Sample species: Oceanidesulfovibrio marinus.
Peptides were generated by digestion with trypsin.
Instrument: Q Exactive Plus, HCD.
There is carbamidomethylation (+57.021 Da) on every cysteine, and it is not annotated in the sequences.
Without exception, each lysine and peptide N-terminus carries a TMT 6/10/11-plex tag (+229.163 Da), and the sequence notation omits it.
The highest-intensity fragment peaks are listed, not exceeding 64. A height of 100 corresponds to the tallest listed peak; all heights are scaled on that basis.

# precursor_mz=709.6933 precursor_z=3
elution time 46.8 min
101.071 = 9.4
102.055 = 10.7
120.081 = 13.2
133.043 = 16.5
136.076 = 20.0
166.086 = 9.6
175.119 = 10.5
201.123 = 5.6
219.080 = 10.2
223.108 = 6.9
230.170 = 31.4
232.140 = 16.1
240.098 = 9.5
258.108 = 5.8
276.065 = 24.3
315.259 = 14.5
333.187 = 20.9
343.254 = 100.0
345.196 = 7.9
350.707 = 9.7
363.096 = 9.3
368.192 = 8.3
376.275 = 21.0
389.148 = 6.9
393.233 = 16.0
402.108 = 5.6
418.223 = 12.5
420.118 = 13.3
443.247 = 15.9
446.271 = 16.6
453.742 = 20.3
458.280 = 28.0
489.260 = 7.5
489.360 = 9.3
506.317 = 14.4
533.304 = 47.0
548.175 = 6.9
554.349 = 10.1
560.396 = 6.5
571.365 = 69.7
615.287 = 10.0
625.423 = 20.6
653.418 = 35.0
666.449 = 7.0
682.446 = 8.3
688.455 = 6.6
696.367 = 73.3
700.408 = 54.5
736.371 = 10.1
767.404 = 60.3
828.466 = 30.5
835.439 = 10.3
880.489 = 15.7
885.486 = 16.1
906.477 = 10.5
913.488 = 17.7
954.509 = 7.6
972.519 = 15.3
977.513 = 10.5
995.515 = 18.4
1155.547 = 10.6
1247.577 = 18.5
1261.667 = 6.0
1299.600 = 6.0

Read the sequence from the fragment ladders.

At charge 3+, a precursor m/z of 709.6933 gives a neutral mass of 2126.058 Da.

Take water plus a proton (19.018) as the start and read the y series from the C-terminus:
y1 175.119: +156.101 = R
y2 232.140: +57.021 = G
y3 333.187: +101.047 = T
y4 446.271: +113.084 = L/I
y5 533.304: +87.033 = S
y6 696.367: +163.063 = Y
y7 767.404: +71.037 = A
y8 880.489: +113.085 = L/I
y9 995.515: +115.026 = D
y10 1155.547: +160.032 = C(+57.02)
y12 1299.600: +144.053 = a gap that could be G + S
From the final y ion to the full peptide (MH+): 827.47 = a gap, not read here

The b ions, taken from the N-terminus, build up from a proton (1.007):
b1 345.196: +344.189 = D with the terminal +229.16
b2 458.280: +113.084 = L/I
b3 571.365: +113.085 = L/I
b4 700.408: +129.043 = E
b5 828.466: +128.058 = Q
b6 885.486: +57.020 = G
b7 972.519: +87.033 = S
b9 1247.577: +275.058 = a gap that could be C(+57.02) + D

The matched peptide reads DLIEQGSCDLAYSLTGR and has a calculated mass of 2126.052 Da. The masses do not tell L from I, so that choice is not read from the ladders.

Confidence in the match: 99%
Ions assigned: 101.071 imm. Q, 102.055 imm. E, 133.043 imm. C(cam), 136.076 imm. Y, 175.119 y1, 201.123 internal SL, 230.170 cleaved tag, 232.140 y2, 240.098 internal EQ-H2O, 258.108 internal EQ, 276.065 internal CD, 333.187 y3, 345.196 b1, 363.096 internal SCD, 389.148 internal CDL, 420.118 internal GSCD, 446.271 y4, 458.280 b2, 489.260 y9-H2O++, 533.304 y5, 571.365 b3, 696.367 y6, 700.408 b4, 767.404 y7, 828.466 b5, 880.489 y8, 885.486 b6, 954.509 b7-H2O, 972.519 b7, 977.513 y9-H2O, 995.515 y9, 1155.547 y10, 1247.577 b9, 1299.600 y12